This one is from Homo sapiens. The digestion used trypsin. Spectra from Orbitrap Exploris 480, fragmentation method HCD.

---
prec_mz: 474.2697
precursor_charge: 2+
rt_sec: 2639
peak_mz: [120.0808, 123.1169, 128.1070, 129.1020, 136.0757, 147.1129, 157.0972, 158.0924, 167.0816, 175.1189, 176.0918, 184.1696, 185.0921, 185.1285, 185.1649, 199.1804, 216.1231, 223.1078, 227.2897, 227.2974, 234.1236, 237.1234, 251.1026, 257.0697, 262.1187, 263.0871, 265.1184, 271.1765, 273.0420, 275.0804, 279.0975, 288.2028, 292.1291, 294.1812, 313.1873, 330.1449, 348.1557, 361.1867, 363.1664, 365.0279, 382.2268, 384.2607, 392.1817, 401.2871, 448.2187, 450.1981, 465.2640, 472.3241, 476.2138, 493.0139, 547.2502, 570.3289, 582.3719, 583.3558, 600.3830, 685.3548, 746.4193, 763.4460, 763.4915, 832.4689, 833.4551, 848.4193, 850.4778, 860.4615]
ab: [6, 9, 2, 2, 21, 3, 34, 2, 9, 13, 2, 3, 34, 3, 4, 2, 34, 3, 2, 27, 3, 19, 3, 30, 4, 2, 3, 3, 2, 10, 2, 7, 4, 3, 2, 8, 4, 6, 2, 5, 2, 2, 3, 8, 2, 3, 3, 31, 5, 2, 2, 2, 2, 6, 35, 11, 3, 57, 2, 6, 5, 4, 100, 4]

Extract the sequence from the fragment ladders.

In neutral form, the 2+ precursor at m/z 474.2697 has a mass of 946.525 Da.

Reading the y ions from the C-terminus, with water plus a proton (19.018) as the start:
y1 175.1189: +156.1011 = R
y2 288.2028: +113.0839 = L/I
y3 401.2871: +113.0843 = L/I
y4 472.3241: +71.0370 = A
y5 600.3830: +128.0589 = Q
y6 763.4460: +163.0630 = Y
y7 850.4778: +87.0318 = S
From the last y ion to the intact peptide (MH+): 97.05 = P

Reading the b ions from the N-terminus, with a proton (1.007) as the start:
b2 185.0921: +184.0848 = tentatively P + S, order unknown
b3 348.1557: +163.0636 = Y
b4 476.2138: +128.0581 = Q
b5 547.2502: +71.0364 = A
From the last b ion to the whole peptide (MH+ - H2O): 382.27 = a gap, left open

Result: PSYQALLR, 946.524 Da (calculated). Telling L from I takes more than these masses.

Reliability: confident
Annotation:
175.1189 → y1
288.2028 → y2
401.2871 → y3
472.3241 → y4
600.3830 → y5
763.4460 → y6
382.2268 → y6^2
850.4778 → y7
185.0921 → b2
348.1557 → b3
476.2138 → b4
547.2502 → b5
158.0924 → y1-NH3
271.1765 → y2-NH3
384.2607 → y3-NH3
583.3558 → y5-NH3
746.4193 → y6-NH3
832.4689 → y7-H2O
833.4551 → y7-NH3
167.0816 → b2-H2O
330.1449 → b3-H2O
157.0972 → a2
448.2187 → a4
465.2640 → precursor-H2O^2
185.1285 → AL internal
223.1078 → SY-CO internal
251.1026 → SY internal
292.1291 → YQ internal
313.1873 → QAL internal
363.1664 → YQA internal
450.1981 → SYQA internal
136.0757 → immonium Y